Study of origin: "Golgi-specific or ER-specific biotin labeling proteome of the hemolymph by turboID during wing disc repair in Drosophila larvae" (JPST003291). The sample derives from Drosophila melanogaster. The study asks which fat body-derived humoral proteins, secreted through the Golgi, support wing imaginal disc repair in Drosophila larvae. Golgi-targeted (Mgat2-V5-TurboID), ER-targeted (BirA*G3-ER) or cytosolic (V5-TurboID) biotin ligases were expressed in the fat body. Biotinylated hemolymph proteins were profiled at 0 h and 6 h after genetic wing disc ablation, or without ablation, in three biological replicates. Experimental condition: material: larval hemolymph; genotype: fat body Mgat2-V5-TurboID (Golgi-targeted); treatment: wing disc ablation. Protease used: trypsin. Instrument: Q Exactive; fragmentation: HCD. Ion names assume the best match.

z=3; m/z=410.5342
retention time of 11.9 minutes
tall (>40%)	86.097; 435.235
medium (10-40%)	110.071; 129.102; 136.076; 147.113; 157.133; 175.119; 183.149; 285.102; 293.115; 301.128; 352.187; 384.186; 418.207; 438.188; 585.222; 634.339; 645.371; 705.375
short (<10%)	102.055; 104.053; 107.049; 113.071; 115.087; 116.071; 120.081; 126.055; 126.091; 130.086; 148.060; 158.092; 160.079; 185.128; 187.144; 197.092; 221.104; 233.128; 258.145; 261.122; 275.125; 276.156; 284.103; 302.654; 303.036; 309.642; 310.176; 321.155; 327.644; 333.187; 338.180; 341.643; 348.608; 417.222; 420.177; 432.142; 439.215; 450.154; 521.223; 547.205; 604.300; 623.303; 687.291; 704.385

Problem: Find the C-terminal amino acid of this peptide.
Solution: Arginine (R).

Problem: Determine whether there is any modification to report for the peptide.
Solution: Yes, oxidation on M4.

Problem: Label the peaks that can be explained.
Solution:
175.12,y1
338.18,y2
435.24,y3
645.37,y5
301.13,b2
438.19,b3
585.22,b4
293.12,b4²⁺
341.64,b5²⁺
158.09,y1-NH3
321.16,y2-NH3
417.22,y3-H2O
418.21,y3-NH3
420.18,b3-H2O
521.22,b4-CH4SO
233.13,PY-CO internal
261.12,PY internal
275.13,HH internal
285.10,HM[Oxidation] internal
86.10,imm L/I
104.05,imm M
110.07,imm H
136.08,imm Y

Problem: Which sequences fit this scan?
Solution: YHHM[Oxidation]PIPYR (almost certain, 99%)

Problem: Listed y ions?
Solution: y1, y2, y3 and y5.

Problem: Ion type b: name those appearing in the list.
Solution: b2, b3, b4 and b5.